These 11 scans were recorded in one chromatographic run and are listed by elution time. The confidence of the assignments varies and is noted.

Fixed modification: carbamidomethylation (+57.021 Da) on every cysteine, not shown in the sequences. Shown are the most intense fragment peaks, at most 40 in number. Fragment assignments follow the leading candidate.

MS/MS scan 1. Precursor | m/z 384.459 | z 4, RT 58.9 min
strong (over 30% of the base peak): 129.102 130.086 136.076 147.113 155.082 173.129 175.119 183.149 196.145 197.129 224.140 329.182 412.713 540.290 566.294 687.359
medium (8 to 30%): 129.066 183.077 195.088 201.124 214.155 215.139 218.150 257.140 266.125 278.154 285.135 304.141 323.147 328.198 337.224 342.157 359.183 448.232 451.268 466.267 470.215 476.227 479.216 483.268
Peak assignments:
- 147.113: y1 +K
- 218.150: y2 +A
- 483.268: y4 +HQ
- 540.290: y5 +G
- 687.359: y6 +F
- 412.713: y7²⁺ +H
- 129.102: y1-H2O
- 130.086: y1-NH3
- 201.124: y2-NH3
- 328.198: y3-H2O
- 329.182: y3-NH3
- 224.140: b2-H2O
- 337.224: b3-H2O
- 466.267: b4-H2O
- 214.155: a2
- 323.147: int GHQ
- 342.157: int HFG
- 470.215: int FGHQ
- 479.216: int HFGH
Best candidate: QLLEAGVHFGHQAK (prob. 90%)
Bond coverage: 6 of 13
Protein: Small ribosomal subunit protein uS2 (rpsB, Q8RIH7)
Residues: 8-21
Neutral mass: 1533.807 Da
Order not shown by the fragments: Q1-V7, H11-Q12

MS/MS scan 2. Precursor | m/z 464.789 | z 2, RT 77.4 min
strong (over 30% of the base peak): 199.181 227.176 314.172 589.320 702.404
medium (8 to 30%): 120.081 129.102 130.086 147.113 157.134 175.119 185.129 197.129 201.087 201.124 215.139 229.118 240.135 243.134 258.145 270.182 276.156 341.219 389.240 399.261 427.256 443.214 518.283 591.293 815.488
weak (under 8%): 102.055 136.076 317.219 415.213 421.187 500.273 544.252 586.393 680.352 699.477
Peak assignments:
- 147.113: y1 +K
- 276.156: y2 +E
- 389.240: y3 +I
- 518.283: y4 +E
- 589.320: y5 +A
- 702.404: y6 +I
- 815.488: y7 +L
- 227.176: b2 +LL
- 129.102: y1-H2O
- 130.086: y1-NH3
- 258.145: y2-H2O
- 500.273: y4-H2O
- 199.181: a2
- 157.134: int IA-CO
- 185.129: int IA
- 201.087: int AE
- 215.139: int EI-CO
- 243.134: int EI
- 314.172: int IAE
- 427.256: int LIAE
- 443.214: int AEIE
- 102.055: E immonium
Best candidate: LLIAEIEK (prob. 98%)
Bond coverage: 7 of 7
Protein: 3-dehydroquinate synthase (aroB, D5REB2)
Residues: 366-373
Neutral mass: 927.563 Da
Order not shown by the fragments: none

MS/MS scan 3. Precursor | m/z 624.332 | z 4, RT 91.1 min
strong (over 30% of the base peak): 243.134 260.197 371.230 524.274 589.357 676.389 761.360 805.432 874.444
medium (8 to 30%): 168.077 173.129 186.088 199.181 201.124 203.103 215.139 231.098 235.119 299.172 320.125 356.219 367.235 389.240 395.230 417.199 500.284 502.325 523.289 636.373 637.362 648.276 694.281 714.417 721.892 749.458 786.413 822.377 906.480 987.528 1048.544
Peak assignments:
- 260.197: y2 +LK
- 389.240: y3 +E
- 502.325: y4 +I
- 589.357: y5 +S
- 676.389: y6 +S
- 805.432: y7 +E
- 906.480: y8 +T
- 186.088: b2 +QG
- 299.172: b3 +I
- 371.230: y3-H2O
- 168.077: b2-H2O
- 395.230: b4-NH3
- 523.289: b5-H2O
- 524.274: b5-NH3
- 636.373: b6-H2O
- 637.362: b6-NH3
- 749.458: b7-H2O
- 721.892: b14-NH3²⁺
- 786.413: b15-NH3²⁺
- 173.129: int SI-CO
- 201.124: int SI
- 203.103: int ET-CO
- 215.139: int LE-CO
- 231.098: int ET
- 235.119: int PH
- 243.134: int LE
- 356.219: int ILE
- 417.199: int ESSI
Best candidate: QGILELIKPHADSGETESSIELK (prob. 90%)
Bond coverage: 9 of 22
Protein: Outer membrane autotransporter barrel domain protein (HMPREF0397_1639, D5REK4)
Residues: 643-665
Neutral mass: 2493.299 Da
Order not shown by the fragments: Q1-G2, L4-E15, L22-K23

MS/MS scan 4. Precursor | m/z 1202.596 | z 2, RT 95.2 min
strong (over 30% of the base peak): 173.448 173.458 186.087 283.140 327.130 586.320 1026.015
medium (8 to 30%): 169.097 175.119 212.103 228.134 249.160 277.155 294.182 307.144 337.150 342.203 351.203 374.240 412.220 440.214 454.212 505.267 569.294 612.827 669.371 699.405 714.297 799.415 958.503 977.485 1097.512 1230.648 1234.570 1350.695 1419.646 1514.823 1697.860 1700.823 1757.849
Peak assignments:
- 307.144: y2 +CK
- 454.212: y3 +F
- 714.297: y5 +ME
- 1097.512: y9
- 1234.570: y10 +H
- 1419.646: y12 +GQ
- 1700.823: y15 +PAL
- 1757.849: y16 +G
- 977.485: y18²⁺ +PV
- 1026.015: y19²⁺ +P
- 186.087: b2 +AN
- 283.140: b3 +P
- 337.150: b4-NH3
- 294.182: int PPV
- 351.203: int PPVG
Best candidate: ANPAPPVGPALGQHGVNIMEFCK (prob. 99%)
Bond coverage: 12 of 22
Protein: Large ribosomal subunit protein uL11 (rplK, Q8RHI2)
Residues: 18-40
Neutral mass: 2403.177 Da
Order not shown by the fragments: A1-N2, P6-V7, P9-L11, G12-Q13, G15-I18, M19-E20, C22-K23

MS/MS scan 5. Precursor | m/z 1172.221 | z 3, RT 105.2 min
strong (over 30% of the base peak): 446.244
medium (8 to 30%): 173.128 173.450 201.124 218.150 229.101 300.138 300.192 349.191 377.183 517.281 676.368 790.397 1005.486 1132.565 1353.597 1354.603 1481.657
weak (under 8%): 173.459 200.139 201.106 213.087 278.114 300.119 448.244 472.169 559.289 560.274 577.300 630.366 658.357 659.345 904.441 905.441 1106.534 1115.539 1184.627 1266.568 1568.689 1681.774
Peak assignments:
- 218.150: y2 +AK
- 349.191: y3 +M
- 446.244: y4 +P
- 517.281: y5 +A
- 630.366: y6 +L
- 904.441: y8 +NC
- 1005.486: y9 +T
- 1106.534: y10 +T
- 1266.568: y11 +C
- 1353.597: y12 +S
- 1481.657: y14 +GA
- 1568.689: y15 +S
- 1681.774: y16 +I
- 201.124: b2 +TV
- 300.192: b3 +V
- 577.300: b5 +YN
- 676.368: b6 +V
- 905.441: b8 +ND
- 1132.565: b10 +NI
- 200.139: y2-H2O
- 559.289: b5-H2O
- 560.274: b5-NH3
- 658.357: b6-H2O
- 659.345: b6-NH3
- 1115.539: b10-NH3
- 173.128: a2
- 201.106: int PM-CO
- 229.101: int PM
- 278.114: int YN
- 300.138: int APM
- 377.183: int VYN
- 1354.603: y12 13C
Best candidate: TVVYNVNDNILDGSETVISGASCTTNCLAPMAK (prob. 98%)
Bond coverage: 19 of 32
Protein: Glyceraldehyde-3-phosphate dehydrogenase (gap, D5RAR0)
Residues: 129-161
Neutral mass: 3513.641 Da
Order not shown by the fragments: T1-V2, Y4-N5, N7-D8, N9-I10, L11-V17, G20-A21, N26-C27, A32-K33

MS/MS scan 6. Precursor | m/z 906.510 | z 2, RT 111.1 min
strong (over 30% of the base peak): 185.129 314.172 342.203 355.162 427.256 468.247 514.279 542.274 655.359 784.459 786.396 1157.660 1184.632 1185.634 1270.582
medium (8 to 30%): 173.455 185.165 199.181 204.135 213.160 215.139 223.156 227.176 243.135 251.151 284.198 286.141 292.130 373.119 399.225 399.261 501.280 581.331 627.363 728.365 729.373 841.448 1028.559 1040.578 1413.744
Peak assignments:
- 204.135: y2 +GK
- 784.459: y7
- 1157.660: y10 +PYL
- 292.130: b3 +SGF
- 542.274: b5 +IH
- 655.359: b6 +I
- 1028.559: b9 +PYL
- 627.363: y11-NH3²⁺
- 514.279: a5
- 284.198: int IIG
- 355.162: int PEQ
- 468.247: int LPEQ
- 581.331: int PEQII
- 728.365: int PYLPEQ
Best candidate: SGFIHIPYLPEQIIGK (prob. 90%)
Bond coverage: 5 of 15
Protein: Pyrrolidone-carboxylate peptidase (pcp, Q8RI83)
Residues: 162-177
Neutral mass: 1811.005 Da
Order not shown by the fragments: S1-F3, I4-H5, P7-L9, P10-I14, G15-K16

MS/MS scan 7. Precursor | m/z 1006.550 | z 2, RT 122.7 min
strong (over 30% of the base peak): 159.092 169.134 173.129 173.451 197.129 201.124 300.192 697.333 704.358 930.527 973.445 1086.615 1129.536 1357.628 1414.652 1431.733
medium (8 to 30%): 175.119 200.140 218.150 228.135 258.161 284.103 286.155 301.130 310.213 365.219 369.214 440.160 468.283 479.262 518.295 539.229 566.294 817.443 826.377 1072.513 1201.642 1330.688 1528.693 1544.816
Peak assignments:
- 175.119: y1 +R
- 518.295: y4 +ITE
- 704.358: y6 +GE
- 817.443: y7 +L
- 930.527: y8 +L
- 1086.615: y10 +GV
- 1201.642: y11 +D
- 1330.688: y12 +E
- 1431.733: y13 +T
- 1544.816: y14 +L
- 369.214: b4
- 468.283: b5 +V
- 310.213: int LPV
Best candidate: SALPVLTEDGVLLGEITER (prob. 98%)
Bond coverage: 11 of 18
Protein: CBS domain protein (HMPREF0397_1783, D5REZ8)
Residues: 195-213
Neutral mass: 2011.085 Da
Order not shown by the fragments: S1-P4, G10-V11, G14-E15, I16-E18
Looks chimeric with: TVVWNGPMGVFEMSNFAK [z=2] - b2 201.124, y2 218.150, b3 300.192, y3 365.219, y4 479.262, y5 566.294, y6 697.333, y7 826.377, y8 973.445, y9 1072.513, y10 1129.536, y12 1357.628, y13 1414.652, y14 1528.693

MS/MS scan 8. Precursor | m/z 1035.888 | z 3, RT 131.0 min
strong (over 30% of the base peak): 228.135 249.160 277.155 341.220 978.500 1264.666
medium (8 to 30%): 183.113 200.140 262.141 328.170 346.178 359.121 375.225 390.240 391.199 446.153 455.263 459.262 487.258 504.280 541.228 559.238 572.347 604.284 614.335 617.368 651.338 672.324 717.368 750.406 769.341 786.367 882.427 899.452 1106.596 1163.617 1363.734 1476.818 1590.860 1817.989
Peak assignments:
- 262.141: y2 +DK
- 375.225: y3 +I
- 651.338: y5 +FE
- 750.406: y6 +V
- 978.500: y8 +PM
- 1106.596: y9 +K
- 1163.617: y10 +G
- 1264.666: y11 +T
- 1363.734: y12 +V
- 1476.818: y13 +L
- 1590.860: y14 +N
- 1817.989: y16 +NL
- 277.155: b2 +YL
- 390.240: b3 +L
- 504.280: b4 +N
- 617.368: b5 +I
- 487.258: b4-NH3
- 249.160: a2
- 200.140: int LN-CO
- 228.135: int LN
- 328.170: int PMV
- 341.220: int LLN
- 359.121: int NED
- 446.153: int SNED
- 455.263: int LNLN
- 604.284: int PMVFE
- 717.368: int PMVFEI
Best candidate: YLLNISNEDILNLNLVTGKPMVFEIDK (prob. 99%)
Bond coverage: 16 of 26
Protein: 2,3-bisphosphoglycerate-dependent phosphoglycerate mutase (gpmA, Q8RFG9)
Residues: 191-217
Neutral mass: 3104.642 Da
Order not shown by the fragments: Y1-L2, S6-L11, N12-L13, P20-M21, F23-E24, D26-K27

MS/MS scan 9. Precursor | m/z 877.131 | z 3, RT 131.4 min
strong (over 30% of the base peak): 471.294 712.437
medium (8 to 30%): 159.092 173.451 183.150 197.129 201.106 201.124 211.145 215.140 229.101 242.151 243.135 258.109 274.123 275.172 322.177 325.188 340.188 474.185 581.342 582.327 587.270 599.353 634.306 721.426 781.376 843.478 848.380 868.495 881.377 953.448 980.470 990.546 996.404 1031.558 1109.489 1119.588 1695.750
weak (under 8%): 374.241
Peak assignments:
- 634.306: y6
- 781.376: y7 +F
- 980.470: y9 +AQ
- 211.145: b2-NH3
- 1119.588: b20-NH3²⁺
Best candidate: VKLELAQYTELLTFAQFGSDLDK (prob. 60%)
Neutral mass: 2628.371 Da

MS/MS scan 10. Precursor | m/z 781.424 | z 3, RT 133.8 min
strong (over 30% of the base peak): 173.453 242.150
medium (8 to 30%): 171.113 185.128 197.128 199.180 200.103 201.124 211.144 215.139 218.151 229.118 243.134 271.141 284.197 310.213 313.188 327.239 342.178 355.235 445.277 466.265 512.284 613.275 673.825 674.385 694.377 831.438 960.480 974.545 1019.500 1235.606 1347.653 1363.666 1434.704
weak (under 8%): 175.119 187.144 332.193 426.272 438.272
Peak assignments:
- 218.151: y2 +AK
- 694.377: y6
- 831.438: y7 +H
- 960.480: y8 +E
- 1235.606: y11 +GAF
- 1363.666: y12 +Q
- 1434.704: y13 +A
- 171.113: b2 +IG
- 284.197: b3 +I
- 355.235: b4 +A
- 426.272: b5 +A
- 201.124: y2-NH3
- 673.825: y12-NH3²⁺
- 327.239: a4
- 242.150: int GIA
- 271.141: int AAQ
- 313.188: int QAL
- 342.178: int AAQA
Best candidate: IGIAAQALGIAQGAFEHALEYAK (prob. 99%)
Bond coverage: 11 of 22
Protein: Rubredoxin (bcd, D5RDA0)
Residues: 244-266
Neutral mass: 2341.250 Da
Order not shown by the fragments: I1-G2, Q6-I10, G13-F15, A18-Y21, A22-K23

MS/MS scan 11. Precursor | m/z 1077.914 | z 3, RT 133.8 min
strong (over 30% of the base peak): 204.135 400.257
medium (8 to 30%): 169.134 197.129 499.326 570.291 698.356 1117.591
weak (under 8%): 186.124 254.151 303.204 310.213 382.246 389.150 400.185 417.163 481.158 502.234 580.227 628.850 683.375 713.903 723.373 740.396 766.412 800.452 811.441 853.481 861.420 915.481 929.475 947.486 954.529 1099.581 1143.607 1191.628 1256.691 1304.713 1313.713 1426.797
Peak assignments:
- 204.135: y2 +GK
- 303.204: y3 +V
- 400.257: y4 +P
- 499.326: y5 +V
- 800.452: y8 +SDV
- 915.481: y9 +D
- 1191.628: y11 +IY
- 1304.713: y12 +L
- 570.291: b6
- 740.396: b8 +GL
- 853.481: b9 +L
- 954.529: b10 +T
- 1117.591: b11 +Y
- 1313.713: b13 +PV
- 1426.797: b14 +L
- 186.124: y2-H2O
- 382.246: y4-H2O
- 723.373: b8-NH3
- 1099.581: b11-H2O
- 169.134: int PV-CO
- 197.129: int PV
- 254.151: int PVG
- 310.213: int PVL
- 389.150: int MAAD
- 400.185: int PSNT
- 417.163: int DSDV
- 481.158: int YDSD
Best candidate: GIPSNTGLLTYPVLMAADILIYDSDVVPVGK (prob. 99%)
Bond coverage: 15 of 30
Protein: Tryptophan--tRNA ligase (trpS, Q8RGA3)
Residues: 115-145
Neutral mass: 3230.720 Da
Order not shown by the fragments: G1-T6, G7-L8, P12-V13, M15-I19, I21-Y22, S24-V26, G30-K31

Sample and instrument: Origin (species): Fusobacterium nucleatum subsp. nucleatum ATCC 23726. The protease used was trypsin. Spectra were acquired by HCD fragmentation; the instrument was Orbitrap Fusion.